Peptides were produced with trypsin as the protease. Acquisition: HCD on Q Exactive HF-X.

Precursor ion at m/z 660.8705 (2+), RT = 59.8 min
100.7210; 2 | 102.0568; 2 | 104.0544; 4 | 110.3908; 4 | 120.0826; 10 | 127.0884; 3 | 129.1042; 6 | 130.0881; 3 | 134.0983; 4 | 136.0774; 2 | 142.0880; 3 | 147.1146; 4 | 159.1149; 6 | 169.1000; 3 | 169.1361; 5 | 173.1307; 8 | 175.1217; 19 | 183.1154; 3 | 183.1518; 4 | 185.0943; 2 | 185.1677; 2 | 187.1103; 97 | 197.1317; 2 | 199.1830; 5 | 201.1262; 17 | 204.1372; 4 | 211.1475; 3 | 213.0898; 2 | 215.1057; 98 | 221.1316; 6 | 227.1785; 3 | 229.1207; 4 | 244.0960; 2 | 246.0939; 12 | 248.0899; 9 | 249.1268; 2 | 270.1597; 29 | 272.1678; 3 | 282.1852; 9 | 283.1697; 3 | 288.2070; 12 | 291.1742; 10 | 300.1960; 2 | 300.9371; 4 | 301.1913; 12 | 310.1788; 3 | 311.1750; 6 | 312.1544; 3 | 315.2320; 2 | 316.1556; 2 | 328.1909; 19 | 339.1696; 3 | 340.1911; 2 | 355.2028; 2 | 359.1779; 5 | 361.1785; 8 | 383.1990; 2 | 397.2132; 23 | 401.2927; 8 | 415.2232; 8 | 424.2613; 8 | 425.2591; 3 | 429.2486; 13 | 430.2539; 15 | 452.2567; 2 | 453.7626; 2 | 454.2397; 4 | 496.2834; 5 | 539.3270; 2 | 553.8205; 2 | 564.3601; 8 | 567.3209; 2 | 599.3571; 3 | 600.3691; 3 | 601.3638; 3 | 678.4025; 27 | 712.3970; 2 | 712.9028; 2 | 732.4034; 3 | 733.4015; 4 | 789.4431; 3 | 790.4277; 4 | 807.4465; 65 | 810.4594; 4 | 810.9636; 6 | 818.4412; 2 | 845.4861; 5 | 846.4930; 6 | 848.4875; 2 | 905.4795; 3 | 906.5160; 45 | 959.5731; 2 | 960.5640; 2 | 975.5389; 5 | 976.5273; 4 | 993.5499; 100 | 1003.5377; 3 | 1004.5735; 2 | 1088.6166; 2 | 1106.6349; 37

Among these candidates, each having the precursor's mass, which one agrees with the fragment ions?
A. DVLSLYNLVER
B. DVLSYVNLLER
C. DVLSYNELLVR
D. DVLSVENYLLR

DVLSVENYLLR, listed as D. How many b and y ions match? 10 for A, 9 for B, 9 for C and 14 for D.

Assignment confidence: 99%
Ions assigned: {"102.0568": "imm E", "136.0774": "imm Y", "173.1307": "LS-CO internal", "175.1217": "y1", "183.1154": "LS-H2O internal", "187.1103": "a2", "199.1830": "LL-CO internal", "201.1262": "LS internal", "215.1057": "b2", "227.1785": "LL internal", "229.1207": "VE internal", "244.0960": "EN internal", "288.2070": "y2", "300.1960": "a3", "310.1788": "b3-H2O", "316.1556": "SVE internal", "328.1909": "b3", "397.2132": "b4-H2O", "401.2927": "y3", "415.2232": "b4", "453.7626": "y7 2+", "496.2834": "b5-H2O", "553.8205": "y9 2+", "564.3601": "y4", "678.4025": "y5", "789.4431": "y6-H2O", "790.4277": "y6-NH3", "807.4465": "y6", "906.5160": "y7", "975.5389": "y8-H2O", "976.5273": "y8-NH3", "993.5499": "y8", "1088.6166": "y9-H2O", "1106.6349": "y9"}